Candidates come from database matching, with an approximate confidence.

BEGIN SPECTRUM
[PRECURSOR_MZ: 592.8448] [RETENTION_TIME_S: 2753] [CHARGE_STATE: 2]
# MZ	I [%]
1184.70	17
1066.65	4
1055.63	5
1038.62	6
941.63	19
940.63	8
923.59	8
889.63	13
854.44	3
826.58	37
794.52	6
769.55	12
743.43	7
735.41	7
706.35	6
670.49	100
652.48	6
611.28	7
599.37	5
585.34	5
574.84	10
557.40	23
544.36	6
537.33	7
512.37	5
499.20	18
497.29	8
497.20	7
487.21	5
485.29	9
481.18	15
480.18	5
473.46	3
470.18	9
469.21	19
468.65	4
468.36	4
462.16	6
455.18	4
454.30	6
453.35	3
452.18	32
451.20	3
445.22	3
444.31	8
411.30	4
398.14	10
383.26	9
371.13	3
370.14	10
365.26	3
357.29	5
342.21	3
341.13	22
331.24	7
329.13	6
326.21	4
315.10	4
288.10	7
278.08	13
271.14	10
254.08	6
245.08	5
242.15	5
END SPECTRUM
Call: EDNGVLILLAK
Chance of being right: 95%
Lower-ranked matches: -
Formula: C53H93N13O17 | Calculated monoisotopic mass: 1183.6812 Da | Precursor mass error: -5.2 ppm | Explained intensity: 42% | Cleavages seen: 8 of 10 | Observed mass: 1183.675 Da | Residues whose order the peaks leave open: L9-K11
Ions assigned: y3 331.24, y4 444.31, y5 557.40, y6 670.49, y7 769.55, y8 826.58, y9 940.63, y10 1055.63, b2 245.08, y9-NH3 923.59, y10-NH3 1038.62, b4-H2O 398.14, b5-H2O 497.20, b6-NH3 611.28, internal NGV 271.14, internal GVLI 383.26, internal ILLA 411.30

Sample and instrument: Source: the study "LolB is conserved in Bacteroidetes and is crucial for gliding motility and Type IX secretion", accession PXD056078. The specimen is from Flavobacterium johnsoniae. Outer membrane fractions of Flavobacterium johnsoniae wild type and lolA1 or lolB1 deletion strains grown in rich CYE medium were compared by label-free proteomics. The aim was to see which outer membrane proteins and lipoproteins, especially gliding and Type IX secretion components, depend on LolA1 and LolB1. The peptides result from digestion with trypsin. The instrument in this experiment was timsTOF Pro.